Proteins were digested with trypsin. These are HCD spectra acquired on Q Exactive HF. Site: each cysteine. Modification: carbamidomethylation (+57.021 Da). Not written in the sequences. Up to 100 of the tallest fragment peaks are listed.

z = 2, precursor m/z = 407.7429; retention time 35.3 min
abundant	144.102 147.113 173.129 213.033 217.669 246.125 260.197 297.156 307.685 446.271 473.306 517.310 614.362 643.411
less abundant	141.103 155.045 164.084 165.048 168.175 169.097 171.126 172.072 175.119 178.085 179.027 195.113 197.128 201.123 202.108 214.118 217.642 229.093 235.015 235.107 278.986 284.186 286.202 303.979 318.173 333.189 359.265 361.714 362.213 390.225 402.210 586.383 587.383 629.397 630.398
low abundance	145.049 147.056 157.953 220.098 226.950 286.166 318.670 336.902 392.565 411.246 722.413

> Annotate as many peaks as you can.
* 473.306 = y4
* 147.113 = y1
* 643.411 = y6
* 260.197 = y2
* 172.072 = b2
* 229.093 = b3
* 155.045 = b2-NH3
* 359.265 = y3

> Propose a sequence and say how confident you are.
#1 GNGINVLK [0.90]

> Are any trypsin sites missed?
No missed sites.

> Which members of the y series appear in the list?
y1, y2, y3, y4 and y6.